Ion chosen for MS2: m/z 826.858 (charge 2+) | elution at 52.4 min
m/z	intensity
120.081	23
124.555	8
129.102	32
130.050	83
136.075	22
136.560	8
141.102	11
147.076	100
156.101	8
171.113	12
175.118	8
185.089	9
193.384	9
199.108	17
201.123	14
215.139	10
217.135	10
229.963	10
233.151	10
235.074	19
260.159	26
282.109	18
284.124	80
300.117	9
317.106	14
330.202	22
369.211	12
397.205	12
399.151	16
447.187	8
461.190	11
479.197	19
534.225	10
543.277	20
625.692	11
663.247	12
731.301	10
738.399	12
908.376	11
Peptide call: DSPFSM[Oxidation]ISNDPADIQ, probability 0.90
Backbone bonds with an ion: 6 of 14; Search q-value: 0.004; Observed mass: 1651.701 Da; Termini: one end was not made by the enzyme
Assigned peaks: {"y1": 147.076, "y2": 260.159, "y5": 543.277, "b3": 300.117, "b4": 447.187, "b5": 534.225, "y1-NH3": 130.050, "b3-H2O": 282.109, "b6-H2O": 663.247, "int(IS)": 201.123, "int(SM[Oxidation])": 235.074, "int(DPA)": 284.124, "int(SND)": 317.106, "int(PADI)": 397.205, "int(DPAD)": 399.151, "int(PFSM[Oxidation])": 479.197, "immonium F": 120.081}

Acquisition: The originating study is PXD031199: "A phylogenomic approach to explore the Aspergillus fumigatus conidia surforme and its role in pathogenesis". The protein sample was treated with trypsin for digestion. Tandem mass spectra were obtained on Q Exactive HF.